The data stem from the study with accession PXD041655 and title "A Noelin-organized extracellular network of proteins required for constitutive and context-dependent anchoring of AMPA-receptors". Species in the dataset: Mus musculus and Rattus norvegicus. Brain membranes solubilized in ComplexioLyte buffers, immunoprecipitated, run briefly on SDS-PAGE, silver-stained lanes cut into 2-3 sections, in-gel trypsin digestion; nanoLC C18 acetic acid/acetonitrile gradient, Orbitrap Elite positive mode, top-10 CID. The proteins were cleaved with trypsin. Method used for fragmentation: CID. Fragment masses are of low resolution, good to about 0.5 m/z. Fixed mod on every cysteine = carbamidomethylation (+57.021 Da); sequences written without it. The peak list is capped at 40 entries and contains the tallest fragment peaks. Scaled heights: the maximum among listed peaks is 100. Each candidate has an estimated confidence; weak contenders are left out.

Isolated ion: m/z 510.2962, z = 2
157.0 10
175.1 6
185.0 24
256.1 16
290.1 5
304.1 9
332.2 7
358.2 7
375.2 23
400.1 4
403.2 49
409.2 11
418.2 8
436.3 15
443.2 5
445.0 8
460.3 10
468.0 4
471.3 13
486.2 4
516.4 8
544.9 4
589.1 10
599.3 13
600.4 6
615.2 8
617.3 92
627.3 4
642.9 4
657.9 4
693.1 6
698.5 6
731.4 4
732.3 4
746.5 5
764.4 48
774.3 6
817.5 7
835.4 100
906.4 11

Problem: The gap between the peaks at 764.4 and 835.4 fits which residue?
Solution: Between the peaks lies a gap of 71.0, matching alanine (A), for which the residue mass is 71.0.

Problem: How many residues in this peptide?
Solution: 9 residues.

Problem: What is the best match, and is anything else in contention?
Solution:
1. LAAFLTVER 99%

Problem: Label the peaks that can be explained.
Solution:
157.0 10 y1-H2O or a2
175.1 6 y1
185.0 24 b2
256.1 16 b3
290.1 5 unassigned
304.1 9 y2
332.2 7 unassigned
358.2 7 unassigned
375.2 23 a4
400.1 4 unassigned
403.2 49 y3 or b4
409.2 11 y7-H2O^2+
418.2 8 y7^2+
436.3 15 unassigned
443.2 5 unassigned
445.0 8 unassigned
460.3 10 unassigned
468.0 4 unassigned
471.3 13 unassigned
486.2 4 y4-H2O
516.4 8 b5
544.9 4 unassigned
589.1 10 unassigned
599.3 13 b6-H2O or y5-H2O
600.4 6 unassigned
615.2 8 unassigned
617.3 92 y5
627.3 4 unassigned
642.9 4 unassigned
657.9 4 unassigned
693.1 6 unassigned
698.5 6 b7-H2O
731.4 4 unassigned
732.3 4 unassigned
746.5 5 y6-H2O
764.4 48 y6
774.3 6 unassigned
817.5 7 unassigned
835.4 100 y7
906.4 11 y8

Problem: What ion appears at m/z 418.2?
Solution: m/z 418.2, ion y7^2+, the last 7 residues (AFLTVER), charge 2+.